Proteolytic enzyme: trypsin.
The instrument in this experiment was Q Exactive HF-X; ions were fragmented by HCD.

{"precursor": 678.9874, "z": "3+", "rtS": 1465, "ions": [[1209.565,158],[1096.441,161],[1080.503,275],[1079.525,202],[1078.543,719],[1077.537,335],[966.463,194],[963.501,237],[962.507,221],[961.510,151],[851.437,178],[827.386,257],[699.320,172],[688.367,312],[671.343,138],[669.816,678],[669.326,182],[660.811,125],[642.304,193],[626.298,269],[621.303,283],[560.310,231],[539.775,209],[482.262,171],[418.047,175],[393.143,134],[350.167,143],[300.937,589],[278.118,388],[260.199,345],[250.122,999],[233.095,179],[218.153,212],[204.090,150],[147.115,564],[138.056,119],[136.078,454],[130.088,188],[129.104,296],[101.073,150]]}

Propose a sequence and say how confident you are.
ERQNNGQQNDYQENVAK [near certain]

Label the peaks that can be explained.
  147.115 y1
  136.078 immonium Y
  688.367 y6
  129.104 y1-18
  1080.503 y9
  827.386 b7
  560.310 y5
  218.153 y2
  966.463 y8
  642.304 b5
  130.088 y1-17
  851.437 y7
  699.320 b6
  101.073 immonium Q
  350.167 b6^2+
  671.343 y6-17
  393.143 NDY internal